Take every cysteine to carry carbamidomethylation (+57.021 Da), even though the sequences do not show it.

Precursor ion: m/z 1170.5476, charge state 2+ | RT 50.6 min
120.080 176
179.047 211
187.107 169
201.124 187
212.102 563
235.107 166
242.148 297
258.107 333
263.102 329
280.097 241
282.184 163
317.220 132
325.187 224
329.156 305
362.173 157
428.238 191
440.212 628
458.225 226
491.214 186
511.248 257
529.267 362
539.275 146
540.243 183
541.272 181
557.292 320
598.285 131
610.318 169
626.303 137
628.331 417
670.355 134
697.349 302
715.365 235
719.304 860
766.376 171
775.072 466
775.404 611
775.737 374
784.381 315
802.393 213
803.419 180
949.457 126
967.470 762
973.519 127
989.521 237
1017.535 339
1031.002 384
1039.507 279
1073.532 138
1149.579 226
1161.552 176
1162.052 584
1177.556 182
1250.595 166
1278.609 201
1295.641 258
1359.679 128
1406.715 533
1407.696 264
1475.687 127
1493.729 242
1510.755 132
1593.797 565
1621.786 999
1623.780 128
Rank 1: FDVEVGRTICTKSQPNLDTC
Reliability: 0.99
Modified residues: only the fixed ones; Error: -3.4 ppm; Explained intensity: 47%; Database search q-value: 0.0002; Measured neutral mass: 2339.081 Da
Peak labels:
m/z 1621.786: b14
m/z 719.304: y6
m/z 440.212: int. PNLD
m/z 775.404: a7
m/z 1162.052: p-NH3++
m/z 1593.797: a14
m/z 1406.715: b12
m/z 1031.002: b18++
m/z 1017.535: b9
m/z 263.102: b2
m/z 1039.507: y18++
m/z 1493.729: b13
m/z 280.097: y2
m/z 325.187: int. PNL
m/z 802.393: b14-H2O++
m/z 179.047: y1
m/z 1278.609: b11
m/z 491.214: b4
m/z 1177.556: b10
m/z 803.419: b7
m/z 1161.552: p-H2O++
m/z 120.080: Imm-F
m/z 235.107: a2
m/z 362.173: b3

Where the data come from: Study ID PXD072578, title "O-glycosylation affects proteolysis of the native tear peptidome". Organism of origin: Homo sapiens. Experimental condition: material: tear fluid; extract: endogenous peptides (10 kDa filtrate). No protease was used to prepare these peptides. Instrument used: Orbitrap Eclipse. Fragmentation used: HCD.